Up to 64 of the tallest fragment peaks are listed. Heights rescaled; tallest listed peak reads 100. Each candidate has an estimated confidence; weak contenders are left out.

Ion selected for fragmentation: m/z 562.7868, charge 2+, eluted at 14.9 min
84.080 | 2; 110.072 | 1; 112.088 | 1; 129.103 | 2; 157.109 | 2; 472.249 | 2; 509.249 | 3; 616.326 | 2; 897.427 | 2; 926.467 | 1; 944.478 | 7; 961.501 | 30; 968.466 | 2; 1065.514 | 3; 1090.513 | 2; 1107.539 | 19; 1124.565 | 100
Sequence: RAMKENGRY [90%]
Mods: none
Monoisotopic mass: 1123.5557 Da
Explained intensity: 64%
Cleavages seen: 4 of 8
Source protein: ATP-dependent RNA helicase DDX3X (DDX3X, O00571)
Location: 252-260
Assigned peaks: 84.080 -> imm(K-NH3), 112.088 -> imm(R-NH3), 472.249 -> b8^2+, 509.249 -> y4, 616.326 -> b5, 897.427 -> y7, 926.467 -> b8-NH3, 968.466 -> y8, 1124.565 -> precursor

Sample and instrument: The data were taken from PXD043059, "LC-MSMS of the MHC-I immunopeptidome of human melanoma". Species: Homo sapiens. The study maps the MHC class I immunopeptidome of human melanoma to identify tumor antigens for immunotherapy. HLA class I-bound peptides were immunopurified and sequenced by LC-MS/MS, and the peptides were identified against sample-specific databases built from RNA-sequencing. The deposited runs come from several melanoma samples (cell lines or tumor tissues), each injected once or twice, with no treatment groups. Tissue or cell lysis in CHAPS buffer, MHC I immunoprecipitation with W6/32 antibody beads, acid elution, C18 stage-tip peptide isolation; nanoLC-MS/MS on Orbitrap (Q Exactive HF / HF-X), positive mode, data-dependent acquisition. Sample details: extract: MHC class I immunoprecipitated peptides. These are peptides measured without any protease digest.